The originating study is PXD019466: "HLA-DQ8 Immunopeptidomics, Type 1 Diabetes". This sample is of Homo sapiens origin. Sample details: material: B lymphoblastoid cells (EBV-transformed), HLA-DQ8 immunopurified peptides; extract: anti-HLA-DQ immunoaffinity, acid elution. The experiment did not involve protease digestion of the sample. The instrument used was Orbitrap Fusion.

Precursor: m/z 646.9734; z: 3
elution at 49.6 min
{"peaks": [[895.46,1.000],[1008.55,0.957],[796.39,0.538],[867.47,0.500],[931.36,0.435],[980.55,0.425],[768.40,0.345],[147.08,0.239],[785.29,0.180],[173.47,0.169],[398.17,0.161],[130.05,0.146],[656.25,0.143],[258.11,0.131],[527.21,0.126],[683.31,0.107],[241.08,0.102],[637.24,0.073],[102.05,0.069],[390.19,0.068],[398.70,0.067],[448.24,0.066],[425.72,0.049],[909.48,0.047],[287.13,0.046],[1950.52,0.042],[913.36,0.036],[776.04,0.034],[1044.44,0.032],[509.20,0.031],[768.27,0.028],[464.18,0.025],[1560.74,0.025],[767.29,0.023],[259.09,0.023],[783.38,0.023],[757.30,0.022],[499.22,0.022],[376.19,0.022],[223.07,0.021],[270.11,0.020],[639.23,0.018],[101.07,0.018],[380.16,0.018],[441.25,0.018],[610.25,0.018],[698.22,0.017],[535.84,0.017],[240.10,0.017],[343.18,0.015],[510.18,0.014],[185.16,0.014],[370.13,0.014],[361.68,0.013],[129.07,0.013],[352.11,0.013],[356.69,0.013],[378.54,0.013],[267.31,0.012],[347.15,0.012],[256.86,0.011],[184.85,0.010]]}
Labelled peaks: 147.08 [y1]; 931.36 [y8]; 1044.44 [y9]; 683.31 [b6]; 796.39 [b7]; 398.70 [b7++]; 895.46 [b8]; 448.24 [b8++]; 1008.55 [b9]; 129.07 [y1-H2O]; 130.05 [y1-NH3]; 258.11 [y2-H2O]; 259.09 [y2-NH3]; 913.36 [y8-H2O]; 390.19 [b7-NH3++]; 768.40 [a7]; 867.47 [a8]; 980.55 [a9]; 270.11 [int. PDG]; 398.17 [int. PDGQ]; 527.21 [int. PDGQE]; 656.25 [int. PDGQEE]; 101.07 [immonium Q]; 102.05 [immonium E]
Sequence: GPERDQLVIPDGQEEEQ - probable
Chemical formula: C80H127N23O33
Theoretical neutral mass: 1937.8967 Da
Mass error: +0.9 ppm
Matched intensity: 82%
Bond coverage: 5 of 16
Protein: Golgi membrane protein 1 (GOLM1, Q8NBJ4)
Order taken from the database: G1-Q6, P10-E16